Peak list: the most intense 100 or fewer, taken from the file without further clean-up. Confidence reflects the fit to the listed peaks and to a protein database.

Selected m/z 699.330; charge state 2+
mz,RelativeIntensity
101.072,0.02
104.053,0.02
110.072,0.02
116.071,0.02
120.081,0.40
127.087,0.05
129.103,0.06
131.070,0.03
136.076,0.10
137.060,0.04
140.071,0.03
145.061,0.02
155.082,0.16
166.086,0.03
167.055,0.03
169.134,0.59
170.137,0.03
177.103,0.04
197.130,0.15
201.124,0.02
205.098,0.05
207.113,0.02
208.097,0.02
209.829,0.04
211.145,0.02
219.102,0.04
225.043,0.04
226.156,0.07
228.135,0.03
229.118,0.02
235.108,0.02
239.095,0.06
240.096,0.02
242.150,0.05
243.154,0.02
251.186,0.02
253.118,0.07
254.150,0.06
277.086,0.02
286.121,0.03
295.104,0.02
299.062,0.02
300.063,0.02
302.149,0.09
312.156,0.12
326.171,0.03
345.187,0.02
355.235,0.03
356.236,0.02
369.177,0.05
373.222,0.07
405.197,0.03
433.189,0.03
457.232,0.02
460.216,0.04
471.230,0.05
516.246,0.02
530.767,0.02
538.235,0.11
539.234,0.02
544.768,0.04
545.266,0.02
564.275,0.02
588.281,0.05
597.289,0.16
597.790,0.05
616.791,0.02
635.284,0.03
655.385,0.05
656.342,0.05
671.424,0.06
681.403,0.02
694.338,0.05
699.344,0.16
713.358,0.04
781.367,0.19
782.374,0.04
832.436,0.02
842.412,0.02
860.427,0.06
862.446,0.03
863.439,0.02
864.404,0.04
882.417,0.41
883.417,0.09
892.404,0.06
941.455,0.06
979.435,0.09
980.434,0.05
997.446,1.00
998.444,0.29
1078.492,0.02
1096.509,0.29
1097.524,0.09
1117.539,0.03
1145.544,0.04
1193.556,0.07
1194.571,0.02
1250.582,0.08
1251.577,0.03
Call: FGPVDTSRPGMFS
How sure: 0.99
Modifications: none | Chemical formula: C62H92N16O19S | Organism: Arabidopsis thaliana | Specificity: one end was not made by the enzyme
Matched peaks: 253.12 is y2, 538.24 is y5, 694.34 is y6, 781.37 is y7, 882.42 is y8, 997.45 is y9, 1096.51 is y10, 1193.56 is y11, 597.29 is y11++, 1250.58 is y12, 205.10 is b2, 302.15 is b3, 516.25 is b5, 860.43 is b8, 1145.54 is b11, 235.11 is y2-H2O, 864.40 is y8-H2O, 979.44 is y9-H2O, 1078.49 is y10-H2O, 588.28 is y11-H2O++, 616.79 is y12-H2O++, 842.41 is b8-H2O, 564.28 is b11-H2O++, 177.10 is a2, 832.44 is a8, 127.09 is internal GP-CO, 155.08 is internal GP, 169.13 is internal PV-CO, 197.13 is internal PV, 254.15 is internal GPV, 286.12 is internal PGM, 312.16 is internal PVD, 345.19 is internal TSR, 369.18 is internal GPVD, 433.19 is internal PGMF, 460.22 is internal DTSR, 104.05 is imm(M), 120.08 is imm(F), 170.14 is internal PV-CO 13C, 539.23 is y5 13C, 597.79 is y11++ 13C, 782.37 is y7 13C, 883.42 is y8 13C, 980.43 is y9-H2O 13C, 998.44 is y9 13C, 1251.58 is y12 13C

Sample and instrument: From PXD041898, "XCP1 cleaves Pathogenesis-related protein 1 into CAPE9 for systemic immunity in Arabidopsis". The biological source of the sample is Arabidopsis thaliana. Untargeted peptidome profiling of salicylic acid-treated Arabidopsis thaliana wild-type leaves to identify endogenous peptides, including the PR1-derived cytokine CAPE9. Recorded for this sample: material: Leaf; genotype: wild type; treatment: salicylic acid. The peptides result from digestion with trypsin. Acquisition was done on Q Exactive HF.